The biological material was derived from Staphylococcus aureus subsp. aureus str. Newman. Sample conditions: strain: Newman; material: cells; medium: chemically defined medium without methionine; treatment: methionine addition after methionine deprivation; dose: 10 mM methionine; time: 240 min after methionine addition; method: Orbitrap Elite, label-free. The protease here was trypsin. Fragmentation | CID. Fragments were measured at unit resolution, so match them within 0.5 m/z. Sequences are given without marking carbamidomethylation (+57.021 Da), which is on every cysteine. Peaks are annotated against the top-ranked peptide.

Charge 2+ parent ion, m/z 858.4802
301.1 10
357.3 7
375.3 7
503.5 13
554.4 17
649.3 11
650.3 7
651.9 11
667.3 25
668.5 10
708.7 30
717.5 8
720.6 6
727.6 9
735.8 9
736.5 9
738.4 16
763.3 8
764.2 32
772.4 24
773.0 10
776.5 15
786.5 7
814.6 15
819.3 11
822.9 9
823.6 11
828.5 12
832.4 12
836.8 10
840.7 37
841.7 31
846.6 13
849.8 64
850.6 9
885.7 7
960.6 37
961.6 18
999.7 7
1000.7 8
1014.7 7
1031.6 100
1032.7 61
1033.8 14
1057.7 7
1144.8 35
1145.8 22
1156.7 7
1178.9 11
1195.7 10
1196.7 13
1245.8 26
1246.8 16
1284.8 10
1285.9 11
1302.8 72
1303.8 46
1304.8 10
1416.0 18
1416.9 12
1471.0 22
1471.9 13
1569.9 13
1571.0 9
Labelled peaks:
301.1: b3
357.3: y3-H2O
375.3: y3
503.5: y4
554.4: b6-H2O
651.9: y12^2
708.7: y13^2
717.5: y6
846.6: y7
849.8: prec-H2O^2
960.6: y8
961.6: y8 iso1
999.7: b10
1014.7: y9-NH3
1031.6: y9
1032.7: y9 iso1
1144.8: y10
1145.8: y10 iso1
1195.7: b12-H2O
1196.7: b12-NH3
1245.8: y11
1246.8: y11 iso1
1284.8: y12-H2O
1302.8: y12
1303.8: y12 iso1
1416.0: y13
1416.9: y13 iso1
1471.0: b14
1471.9: b14 iso1
1569.9: b15
1571.0: b15 iso1
Leading candidate: ATQLGTIANETIKEVK (0.99)
Formula: C74H130N20O26; Mass error: -0.4 ppm; Share of listed intensity explained: 64%; Cleavages seen: 12 of 15; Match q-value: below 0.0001; From protein: Uncharacterized protein (NWMN_1645, A0A0H3K8U0); Taxon: Staphylococcus aureus; Order taken from the database: A1-Q3, T11-I12